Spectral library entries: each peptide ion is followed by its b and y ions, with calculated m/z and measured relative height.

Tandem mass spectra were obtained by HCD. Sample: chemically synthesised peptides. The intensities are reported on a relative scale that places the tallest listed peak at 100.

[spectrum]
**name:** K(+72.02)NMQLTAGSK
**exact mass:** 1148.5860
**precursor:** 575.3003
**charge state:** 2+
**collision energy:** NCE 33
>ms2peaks
147.113 / 48 y1
234.145 / 43 y2
291.166 / 40 y3
315.166 / 68 b2
362.203 / 37 y4
446.207 / 31 b3
463.251 / 54 y5
574.265 / 7 b4
576.335 / 54 y6
704.394 / 41 y7
835.434 / 100 y8
949.477 / 73 y9

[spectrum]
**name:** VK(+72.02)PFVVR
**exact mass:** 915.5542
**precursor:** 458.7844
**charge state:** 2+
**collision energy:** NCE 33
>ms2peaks
175.119 / 11 y1
274.187 / 2 y2
300.192 / 8 b2
309.192 / 6 y5(2+)
373.256 / 5 y3
409.250 / 2 y6(2+)
520.324 / 8 y4
544.313 / 1 b4
617.377 / 100 y5
817.493 / 3 y6

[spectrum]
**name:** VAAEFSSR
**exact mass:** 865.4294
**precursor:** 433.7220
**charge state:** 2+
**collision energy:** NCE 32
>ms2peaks
171.113 / 66 b2
175.119 / 24 y1
242.150 / 7 b3
262.151 / 7 y2
313.151 / 2 y5(2+)
349.183 / 18 y3
371.193 / 1 b4
384.188 / 4 y7(2+)
496.251 / 39 y4
518.261 / 1 b5
625.294 / 37 y5
696.331 / 100 y6
767.368 / 57 y7

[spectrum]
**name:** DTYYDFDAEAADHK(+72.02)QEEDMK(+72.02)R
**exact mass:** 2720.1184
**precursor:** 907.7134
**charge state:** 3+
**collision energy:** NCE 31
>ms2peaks
175.119 / 86 y1
217.082 / 52 b2
375.235 / 9 y2
380.145 / 43 b3
506.276 / 54 y3
543.209 / 5 b4
621.302 / 30 y4
672.814 / 29 y9(2+)
750.345 / 17 y5
765.846 / 34 y11(2+)
801.365 / 87 y12(2+)
805.304 / 8 b6
865.886 / 31 y13(2+)
879.388 / 35 y6
901.405 / 100 y14(2+)
958.918 / 13 y15(2+)
1007.446 / 8 y7
1032.452 / 32 y16(2+)
1089.966 / 26 y17(2+)

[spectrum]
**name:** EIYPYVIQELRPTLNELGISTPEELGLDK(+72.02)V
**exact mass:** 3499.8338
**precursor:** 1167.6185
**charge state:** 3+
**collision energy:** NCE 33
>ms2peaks
243.134 / 71 b2
302.171 / 6 y5(2+)
318.202 / 100 y2
406.197 / 11 b3
433.229 / 27 y3
503.250 / 8 b4
603.335 / 16 y5
666.313 / 10 b5
716.419 / 21 y6
765.382 / 18 b6
845.461 / 12 y7
878.466 / 11 b7
974.504 / 7 y8
1065.068 / 6 b18(2+)
1071.557 / 55 y9
1135.567 / 7 b9
1259.637 / 7 y11
1404.752 / 38 b11

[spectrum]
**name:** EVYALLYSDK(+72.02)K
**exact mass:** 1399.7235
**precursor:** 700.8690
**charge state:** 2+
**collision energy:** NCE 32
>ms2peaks
147.113 / 90 y1
229.118 / 45 b2
347.229 / 70 y2
392.182 / 21 b3
413.221 / 29 y6(2+)
462.256 / 21 y3
463.219 / 40 b4
549.288 / 80 y4
576.303 / 7 b5
636.348 / 12 y10(2+)
712.351 / 100 y5
825.435 / 85 y6
938.519 / 68 y7
939.482 / 2 b8
1009.556 / 22 y8
1172.620 / 41 y9
1254.625 / 6 b10

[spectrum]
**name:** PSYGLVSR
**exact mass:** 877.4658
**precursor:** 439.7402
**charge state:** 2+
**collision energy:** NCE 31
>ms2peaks
175.119 / 23 y1
185.092 / 50 b2
262.151 / 13 y2
347.698 / 3 y6(2+)
348.155 / 4 b3
361.219 / 10 y3
474.303 / 7 y4
518.261 / 2 b5
531.325 / 53 y5
617.329 / 1 b6
694.388 / 78 y6
704.361 / 2 b7
781.420 / 100 y7

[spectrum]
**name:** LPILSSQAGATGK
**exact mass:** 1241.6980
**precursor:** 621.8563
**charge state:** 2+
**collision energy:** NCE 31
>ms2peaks
147.113 / 51 y1
204.134 / 29 y2
211.144 / 80 b2
305.182 / 18 y3
324.228 / 62 b3
376.219 / 8 y4
437.312 / 11 b4
460.246 / 1 y10(2+)
504.278 / 20 y6
565.314 / 39 y12(2+)
632.336 / 4 y7
719.368 / 55 y8
806.400 / 100 y9
867.493 / 3 b9
919.484 / 67 y10
1032.568 / 32 y11
1129.621 / 18 y12

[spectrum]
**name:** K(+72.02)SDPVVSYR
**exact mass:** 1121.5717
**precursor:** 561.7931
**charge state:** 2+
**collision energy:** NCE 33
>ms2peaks
175.119 / 5 y1
288.155 / 13 b2
338.182 / 3 y2
360.706 / 4 y6(2+)
403.182 / 22 b3
418.219 / 1 y7(2+)
425.214 / 16 y3
500.235 / 1 b4
524.283 / 15 y4
599.304 / 2 b5
623.351 / 5 y5
698.372 / 1 b6
720.404 / 100 y6
785.404 / 1 b7
835.431 / 29 y7
922.463 / 26 y8

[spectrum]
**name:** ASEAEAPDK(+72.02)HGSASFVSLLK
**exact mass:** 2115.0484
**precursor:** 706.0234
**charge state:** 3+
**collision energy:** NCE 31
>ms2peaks
147.113 / 36 y1
159.076 / 40 b2
187.144 / 2 y3(2+)
260.197 / 23 y2
288.119 / 42 b3
353.729 / 1 y6(2+)
359.156 / 18 b4
373.281 / 9 y3
397.245 / 2 y7(2+)
460.313 / 15 y4
488.199 / 5 b5
559.236 / 5 b6
559.381 / 7 y5
573.319 / 9 y11(2+)
583.260 / 2 b11(2+)
626.776 / 1 b12(2+)
673.377 / 23 y12(2+)
730.891 / 3 y13(2+)
779.417 / 100 y14(2+)
814.936 / 60 y15(2+)
864.519 / 3 y8
872.395 / 15 b17(2+)
879.457 / 24 y16(2+)
914.976 / 43 y17(2+)
951.551 / 1 y9
971.432 / 1 b9
979.497 / 3 y18(2+)
985.479 / 3 b19(2+)
1008.572 / 41 y10
1145.631 / 17 y11
1323.581 / 1 b13
1345.747 / 1 y12
1460.774 / 2 y13
1557.827 / 2 y14
1628.864 / 1 y15

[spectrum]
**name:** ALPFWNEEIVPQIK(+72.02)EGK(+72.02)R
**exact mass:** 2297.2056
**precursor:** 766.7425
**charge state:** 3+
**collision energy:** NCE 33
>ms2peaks
175.119 / 6 y1
185.128 / 6 b2
282.181 / 1 b3
375.235 / 1 y2
381.211 / 3 y5(2+)
429.250 / 1 b4
432.257 / 21 y3
437.753 / 3 y6(2+)
501.783 / 2 y7(2+)
550.309 / 69 y8(2+)
561.299 / 23 y4
599.843 / 3 y9(2+)
615.329 / 3 b5
761.415 / 43 y5
858.414 / 2 b7
874.499 / 42 y6
935.489 / 6 y14(2+)
987.457 / 11 b8
1002.558 / 12 y7
1099.611 / 100 y8
1198.679 / 6 y9
1311.763 / 2 y10
1440.806 / 1 y11

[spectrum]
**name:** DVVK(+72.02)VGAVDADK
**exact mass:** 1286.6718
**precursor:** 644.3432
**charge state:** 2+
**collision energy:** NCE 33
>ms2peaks
147.113 / 13 y1
215.103 / 56 b2
262.140 / 12 y2
314.171 / 16 b3
333.177 / 18 y3
448.204 / 26 y4
487.761 / 7 y9(2+)
514.287 / 19 b4
537.295 / 3 y10(2+)
547.272 / 12 y5
613.356 / 1 b5
618.309 / 11 y6
670.377 / 1 b6
675.331 / 100 y7
741.414 / 1 b7
774.399 / 86 y8
974.515 / 43 y9
1073.584 / 18 y10

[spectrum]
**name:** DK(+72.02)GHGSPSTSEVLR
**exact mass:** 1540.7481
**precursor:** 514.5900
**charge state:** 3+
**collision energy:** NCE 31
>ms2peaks
175.119 / 100 y1
187.090 / 1 b3(2+)
194.139 / 3 y3(2+)
284.130 / 8 b5(2+)
288.203 / 23 y2
302.177 / 4 y5(2+)
316.150 / 23 b2
327.646 / 13 b6(2+)
352.701 / 2 y6(2+)
373.172 / 2 b3
376.172 / 23 b7(2+)
387.271 / 47 y3
419.688 / 3 b8(2+)
444.743 / 5 y8(2+)
510.231 / 11 b4
516.314 / 26 y4
603.346 / 76 y5
654.284 / 50 b6
704.394 / 25 y6
751.337 / 6 b7
791.426 / 15 y7
838.369 / 6 b8
888.479 / 5 y8
939.417 / 2 b9
1032.532 / 1 y10
1155.491 / 1 b11